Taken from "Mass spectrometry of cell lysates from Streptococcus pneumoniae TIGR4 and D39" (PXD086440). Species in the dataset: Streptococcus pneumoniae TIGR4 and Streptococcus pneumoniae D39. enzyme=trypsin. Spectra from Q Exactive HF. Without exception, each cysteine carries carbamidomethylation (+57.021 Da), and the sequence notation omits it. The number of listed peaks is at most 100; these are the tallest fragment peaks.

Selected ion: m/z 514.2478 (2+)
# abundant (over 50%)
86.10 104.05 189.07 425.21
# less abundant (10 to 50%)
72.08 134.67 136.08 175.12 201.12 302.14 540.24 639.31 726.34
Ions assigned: 175.12 y1, 425.21 y3, 540.24 y4, 639.31 y5, 726.34 y6, 189.07 b2, 201.12 int(LS), 72.08 immonium V, 86.10 immonium L/I, 104.05 immonium M, 136.08 immonium Y
Peptide call: MGLSVDYSR, 0.99
Monoisotopic mass: 1026.4804 Da | Precursor error: +0.6 ppm | Intensity explained: 93% | Bond coverage: 6 of 8 | Order not shown by the fragments: M1-G2, Y7-S8